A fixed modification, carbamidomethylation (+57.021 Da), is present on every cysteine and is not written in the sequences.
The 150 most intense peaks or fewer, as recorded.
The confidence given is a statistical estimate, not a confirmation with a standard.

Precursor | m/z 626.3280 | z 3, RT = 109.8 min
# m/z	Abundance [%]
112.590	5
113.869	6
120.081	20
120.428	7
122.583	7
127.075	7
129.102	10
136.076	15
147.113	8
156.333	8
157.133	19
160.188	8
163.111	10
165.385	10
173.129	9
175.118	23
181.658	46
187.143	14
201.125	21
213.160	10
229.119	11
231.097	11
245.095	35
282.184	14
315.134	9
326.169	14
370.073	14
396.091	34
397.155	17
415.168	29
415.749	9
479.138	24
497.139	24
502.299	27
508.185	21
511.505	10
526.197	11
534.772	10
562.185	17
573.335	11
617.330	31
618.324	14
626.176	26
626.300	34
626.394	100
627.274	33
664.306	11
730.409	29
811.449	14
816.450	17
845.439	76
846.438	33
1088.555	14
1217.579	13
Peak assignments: 120.081 (imm(F)); 157.133 (a2); 175.118 (y1); 502.299 (y4); 617.330 (y5); 730.409 (y6); 845.439 (y7); 846.438 (y7+i); 1088.555 (y10)
Match: AIQSFLESGVDLDDVLR (0.90)
PTMs: none | Formula: C82H133N21O29 | Monoisotopic mass: 1875.9578 Da | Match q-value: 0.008 | Species: Mycobacterium tuberculosis | Residues the ladder does not order: A1-E7, S8-V10, D14-L16

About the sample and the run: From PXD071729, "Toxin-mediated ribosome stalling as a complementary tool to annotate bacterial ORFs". Organism(s): Mycobacterium tuberculosis H37Rv. The digest was prepared with trypsin. Recorded on Orbitrap Eclipse.